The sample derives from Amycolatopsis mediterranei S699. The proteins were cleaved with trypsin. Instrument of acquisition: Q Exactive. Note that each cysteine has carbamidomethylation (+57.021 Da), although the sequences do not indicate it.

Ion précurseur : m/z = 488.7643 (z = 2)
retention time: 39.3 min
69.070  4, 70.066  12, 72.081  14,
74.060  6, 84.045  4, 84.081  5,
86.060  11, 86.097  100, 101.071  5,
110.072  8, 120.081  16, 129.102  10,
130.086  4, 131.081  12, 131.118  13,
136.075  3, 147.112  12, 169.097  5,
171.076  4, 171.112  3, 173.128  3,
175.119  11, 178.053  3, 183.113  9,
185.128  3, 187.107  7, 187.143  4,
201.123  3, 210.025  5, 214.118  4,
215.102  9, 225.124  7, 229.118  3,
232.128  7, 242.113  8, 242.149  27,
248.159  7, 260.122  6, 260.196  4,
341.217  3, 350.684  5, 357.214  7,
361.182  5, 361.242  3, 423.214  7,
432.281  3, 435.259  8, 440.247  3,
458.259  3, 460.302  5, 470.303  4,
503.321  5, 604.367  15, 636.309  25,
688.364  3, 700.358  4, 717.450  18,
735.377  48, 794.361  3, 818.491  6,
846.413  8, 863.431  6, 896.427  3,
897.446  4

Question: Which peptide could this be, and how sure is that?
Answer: LGAVFAEGGR
Assignment confidence: 99%
Could also be: none

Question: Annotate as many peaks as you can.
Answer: {"y1": 175.12, "y6": 636.31, "y7": 735.38, "y9": 863.43, "b2": 171.11, "b3": 242.15, "b4": 341.22, "b7": 688.36, "y9-NH3": 846.41, "y9-H2O 2+": 423.21, "imm V": 72.08, "imm E-H2O": 84.05, "imm L/I": 86.10, "imm F": 120.08}

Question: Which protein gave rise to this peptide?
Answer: TPR repeat-containing protein (RAM_41860, A0A9R0UD93), residues 134 to 143.